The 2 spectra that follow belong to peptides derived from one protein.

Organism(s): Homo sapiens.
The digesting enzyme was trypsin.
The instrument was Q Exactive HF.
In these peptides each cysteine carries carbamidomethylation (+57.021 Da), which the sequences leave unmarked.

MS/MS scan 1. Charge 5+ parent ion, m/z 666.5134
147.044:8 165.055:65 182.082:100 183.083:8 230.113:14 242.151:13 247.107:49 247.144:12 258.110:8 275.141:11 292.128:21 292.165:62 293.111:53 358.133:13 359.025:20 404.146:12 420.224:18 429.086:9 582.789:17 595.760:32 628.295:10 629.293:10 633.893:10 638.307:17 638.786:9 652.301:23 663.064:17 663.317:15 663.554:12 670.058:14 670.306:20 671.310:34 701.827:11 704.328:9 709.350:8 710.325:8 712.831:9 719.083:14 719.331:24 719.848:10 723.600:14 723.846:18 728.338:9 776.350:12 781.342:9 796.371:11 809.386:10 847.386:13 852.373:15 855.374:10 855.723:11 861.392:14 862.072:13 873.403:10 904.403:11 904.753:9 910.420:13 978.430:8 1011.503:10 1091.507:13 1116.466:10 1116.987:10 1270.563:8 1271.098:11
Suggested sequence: YKQESSESHNIVITEHEVAQDDHLTQQY
Est. probability: 0.99
Fragment matches: y1 at 182.082, b4++ at 275.141, y2-H2O at 292.128, b2 at 292.165, y2-NH3 at 293.111, b3 at 420.224, b10++ at 595.760, b16+++ at 628.295, y27^5 at 633.893, b11++ at 652.301, b17+++ at 671.310, b12++ at 701.827, b18+++ at 704.328, b22+++ at 847.386, b7 at 852.373, y7 at 904.403, b19++ at 1091.507, b22++ at 1270.563

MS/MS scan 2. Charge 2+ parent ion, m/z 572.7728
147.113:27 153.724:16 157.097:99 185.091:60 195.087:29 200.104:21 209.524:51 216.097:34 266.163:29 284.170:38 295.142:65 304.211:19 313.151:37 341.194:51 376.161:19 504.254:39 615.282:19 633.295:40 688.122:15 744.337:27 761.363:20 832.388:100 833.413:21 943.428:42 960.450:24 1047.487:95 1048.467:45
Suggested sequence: PSQAQEYGHK
Est. probability: 0.99
Fragment matches: y1 at 147.113, a2 at 157.097, b2 at 185.091, GH internal at 195.087, QA internal at 200.104, SQ internal at 216.097, y2-H2O at 266.163, y2 at 284.170, b3-H2O at 295.142, b3 at 313.151, y3 at 341.194, y4 at 504.254, y5-H2O at 615.282, y5 at 633.295, y6-NH3 at 744.337, y6 at 761.363, y7 at 832.388, y8-NH3 at 943.428, y8 at 960.450, y9 at 1047.487

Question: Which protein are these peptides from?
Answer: Semenogelin-2 (SEMG2, Q02383).

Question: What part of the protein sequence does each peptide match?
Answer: PSQAQEYGHK (393-402), YKQESSESHNIVITEHEVAQDDHLTQQY (546-573).

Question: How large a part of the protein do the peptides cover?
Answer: Coverage: 38 of 582 residues, 7%.